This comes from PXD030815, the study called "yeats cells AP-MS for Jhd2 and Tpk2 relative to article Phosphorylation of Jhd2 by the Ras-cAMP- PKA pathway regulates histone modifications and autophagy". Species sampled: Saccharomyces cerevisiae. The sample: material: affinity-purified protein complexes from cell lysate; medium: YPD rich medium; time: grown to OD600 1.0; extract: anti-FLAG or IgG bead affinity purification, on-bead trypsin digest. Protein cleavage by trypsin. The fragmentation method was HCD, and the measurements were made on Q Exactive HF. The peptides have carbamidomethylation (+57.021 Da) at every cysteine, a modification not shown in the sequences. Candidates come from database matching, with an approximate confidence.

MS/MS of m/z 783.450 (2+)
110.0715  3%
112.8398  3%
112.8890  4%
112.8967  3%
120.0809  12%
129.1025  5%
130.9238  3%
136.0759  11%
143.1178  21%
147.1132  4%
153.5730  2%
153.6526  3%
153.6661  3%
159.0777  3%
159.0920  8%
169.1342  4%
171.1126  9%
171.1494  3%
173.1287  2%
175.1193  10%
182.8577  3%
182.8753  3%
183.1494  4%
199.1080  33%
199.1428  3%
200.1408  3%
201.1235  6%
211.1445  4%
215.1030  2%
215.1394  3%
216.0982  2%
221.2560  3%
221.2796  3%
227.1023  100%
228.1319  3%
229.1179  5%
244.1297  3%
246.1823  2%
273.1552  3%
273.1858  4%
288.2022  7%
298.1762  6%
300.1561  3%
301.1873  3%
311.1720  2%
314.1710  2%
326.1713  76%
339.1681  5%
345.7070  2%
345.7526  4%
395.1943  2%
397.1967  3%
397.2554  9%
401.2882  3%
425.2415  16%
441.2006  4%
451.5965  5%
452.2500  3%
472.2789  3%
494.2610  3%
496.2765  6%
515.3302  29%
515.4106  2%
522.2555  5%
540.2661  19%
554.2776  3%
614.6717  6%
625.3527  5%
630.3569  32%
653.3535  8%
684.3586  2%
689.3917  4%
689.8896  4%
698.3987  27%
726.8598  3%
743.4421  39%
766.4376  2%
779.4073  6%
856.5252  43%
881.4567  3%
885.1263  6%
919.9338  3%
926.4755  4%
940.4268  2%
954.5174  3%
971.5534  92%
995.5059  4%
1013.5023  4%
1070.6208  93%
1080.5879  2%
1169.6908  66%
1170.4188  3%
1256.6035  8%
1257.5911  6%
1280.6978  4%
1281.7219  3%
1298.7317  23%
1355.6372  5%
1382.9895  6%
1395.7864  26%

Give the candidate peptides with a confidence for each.
AVPEVVDLIDNLLR, very strong

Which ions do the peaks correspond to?
143.1178 is a2, 171.1126 is b2, 171.1494 is internal-VV-CO, 175.1193 is y1, 199.1080 is internal-PE-CO, 199.1428 is internal-VV, 201.1235 is internal-EV-CO, 215.1030 is internal-VD, 227.1023 is internal-PE, 229.1179 is internal-EV, 288.2022 is y2, 314.1710 is internal-VVD, 326.1713 is internal-VPE, 401.2882 is y3, 425.2415 is internal-VPEV, 496.2765 is b5, 515.3302 is y4, 540.2661 is internal-PEVVD, 630.3569 is y5, 653.3535 is internal-PEVVDL, 689.3917 is y12-H2O^2, 689.8896 is y12-NH3^2, 698.3987 is y12^2, 743.4421 is y6, 856.5252 is y7, 954.5174 is y8-NH3, 971.5534 is y8, 1070.6208 is y9, 1169.6908 is y10, 1298.7317 is y11, 1395.7864 is y12